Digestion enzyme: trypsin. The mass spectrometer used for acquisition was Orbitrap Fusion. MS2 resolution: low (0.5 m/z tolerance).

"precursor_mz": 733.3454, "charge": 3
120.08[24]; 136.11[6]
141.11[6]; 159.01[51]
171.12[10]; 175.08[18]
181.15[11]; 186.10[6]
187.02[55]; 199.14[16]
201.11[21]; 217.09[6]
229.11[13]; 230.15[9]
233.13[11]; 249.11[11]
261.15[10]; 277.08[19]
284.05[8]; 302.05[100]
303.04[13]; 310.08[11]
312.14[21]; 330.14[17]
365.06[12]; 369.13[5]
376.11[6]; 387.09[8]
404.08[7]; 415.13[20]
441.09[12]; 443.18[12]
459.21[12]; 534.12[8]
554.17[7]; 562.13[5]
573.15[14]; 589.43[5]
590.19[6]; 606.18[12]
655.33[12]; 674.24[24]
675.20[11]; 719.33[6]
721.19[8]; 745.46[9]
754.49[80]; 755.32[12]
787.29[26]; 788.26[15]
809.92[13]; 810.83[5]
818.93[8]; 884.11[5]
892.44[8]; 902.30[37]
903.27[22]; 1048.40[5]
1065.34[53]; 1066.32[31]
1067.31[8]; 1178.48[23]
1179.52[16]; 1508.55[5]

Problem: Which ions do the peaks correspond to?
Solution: 175.08 -> y(1) +R | 312.14 -> y(2) +H | 459.21 -> y(3) +F | 573.15 -> y(4) +N | 674.24 -> y(5) +T | 787.29 -> y(6) +L | 902.30 -> y(7) +D | 1065.34 -> y(8) +Y | 1178.48 -> y(9) +L | 590.19 -> y(9)(2+) | 655.33 -> y(10)(2+) +M | 754.49 -> y(12)(2+) +PT | 818.93 -> y(13)(2+) +E | 892.44 -> y(14)(2+) +F | 187.02 -> b(2) +DA | 302.05 -> b(3) +D | 415.13 -> b(4) +L | 562.13 -> b(5) +F | 441.09 -> y(3)-H2O | 1048.40 -> y(8)-NH3 | 745.46 -> y(12)-H2O(2+) | 809.92 -> y(13)-H2O(2+) | 284.05 -> b(3)-H2O | 159.01 -> a(2) | 387.09 -> a(4) | 534.12 -> a(5) | 120.08 -> F immonium | 136.11 -> Y immonium | 675.20 -> y(5) 13C | 903.27 -> y(7) 13C | 1066.32 -> y(8) 13C | 1179.52 -> y(9) 13C

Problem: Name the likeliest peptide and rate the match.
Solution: DADLFEPTMLYDLTNFHR (very high, 99%)

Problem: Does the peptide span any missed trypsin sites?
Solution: None were missed.

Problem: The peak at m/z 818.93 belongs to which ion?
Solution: m/z 818.93 represents y(13)(2+), namely the last 13 residues (EPTMLYDLTNFHR), charge 2+.